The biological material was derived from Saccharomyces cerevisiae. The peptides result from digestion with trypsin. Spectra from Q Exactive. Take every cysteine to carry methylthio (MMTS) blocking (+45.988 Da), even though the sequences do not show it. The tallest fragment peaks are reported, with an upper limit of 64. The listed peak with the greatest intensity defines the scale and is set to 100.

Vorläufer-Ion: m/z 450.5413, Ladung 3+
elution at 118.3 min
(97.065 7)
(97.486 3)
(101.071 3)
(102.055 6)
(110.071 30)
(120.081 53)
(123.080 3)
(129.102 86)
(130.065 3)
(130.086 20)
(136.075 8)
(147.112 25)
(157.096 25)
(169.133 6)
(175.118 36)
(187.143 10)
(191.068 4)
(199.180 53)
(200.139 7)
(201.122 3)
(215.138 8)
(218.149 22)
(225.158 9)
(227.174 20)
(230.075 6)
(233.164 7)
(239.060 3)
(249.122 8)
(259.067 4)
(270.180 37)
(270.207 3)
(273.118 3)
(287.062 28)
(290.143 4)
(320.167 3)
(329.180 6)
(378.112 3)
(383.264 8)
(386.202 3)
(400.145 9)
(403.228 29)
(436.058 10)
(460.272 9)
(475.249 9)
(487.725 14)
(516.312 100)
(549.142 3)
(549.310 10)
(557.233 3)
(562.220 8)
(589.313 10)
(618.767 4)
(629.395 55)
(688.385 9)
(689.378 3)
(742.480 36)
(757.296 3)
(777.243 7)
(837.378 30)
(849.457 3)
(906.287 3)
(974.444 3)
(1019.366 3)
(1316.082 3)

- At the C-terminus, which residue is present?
  The residue is lysine (K).

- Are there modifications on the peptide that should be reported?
  The answer is no.

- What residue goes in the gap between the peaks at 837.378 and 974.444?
  That is a gap of 137.066, so it matches histidine (H) (residue mass 137.059).

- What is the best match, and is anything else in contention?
  ILCHCVELEAK
Reliability: 99%

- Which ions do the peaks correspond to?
  immonium E (102.055) | immonium H (110.071) | y1-H2O (129.102) | y1-NH3 (130.086) | y1 (147.112) | a2 (199.180) | y2-H2O (200.139) | y2-NH3 (201.122) | y2 (218.149) | b2 (227.174) | y3-H2O (329.180) | int(CVE) (378.112) | int(LCH) (400.145) | int(CHC) (436.058) | y4 (460.272) | y8(2+) (487.725) | int(LCHC) (549.142) | y9(2+) (562.220) | y5 (589.313) | y10(2+) (618.767) | y6 (688.385) | y7 (837.378) | y8 (974.444)

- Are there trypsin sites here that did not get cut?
  Zero missed sites.

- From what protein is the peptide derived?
  Importin subunit beta-2 (KAP104, P38217), residues 637 to 647.

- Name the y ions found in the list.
  y1, y2, y4, y5, y6, y7, y8, y9 and y10.

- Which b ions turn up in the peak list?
  b2.